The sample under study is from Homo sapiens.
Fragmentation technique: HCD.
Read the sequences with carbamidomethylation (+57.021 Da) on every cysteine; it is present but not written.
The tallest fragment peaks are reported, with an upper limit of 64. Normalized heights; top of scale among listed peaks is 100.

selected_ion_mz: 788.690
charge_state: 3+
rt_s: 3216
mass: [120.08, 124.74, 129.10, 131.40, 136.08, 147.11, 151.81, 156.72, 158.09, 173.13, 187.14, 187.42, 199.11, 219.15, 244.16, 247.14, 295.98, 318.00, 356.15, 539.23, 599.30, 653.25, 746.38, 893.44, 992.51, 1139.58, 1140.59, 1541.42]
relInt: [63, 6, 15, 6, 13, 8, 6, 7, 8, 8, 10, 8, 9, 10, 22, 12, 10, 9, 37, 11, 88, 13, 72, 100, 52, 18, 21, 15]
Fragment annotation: 147.11 is y1 +K, 244.16 is y2 +P, 599.30 is y5 +PEE, 746.38 is y6 +F, 893.44 is y7 +F, 992.51 is y8 +V, 1139.58 is y9 +F, 653.25 is b6, 129.10 is y1-18, 199.11 is int PT, 356.15 is int PEE, 120.08 is imm F, 1140.59 is y9 isotope
Best match: VAHN(deam)DDPTDQMFVFFPEEPK (fairly high)
Share of listed intensity explained: 79%; Bonds covered: 8 of 19; Measured neutral mass: 2363.048 Da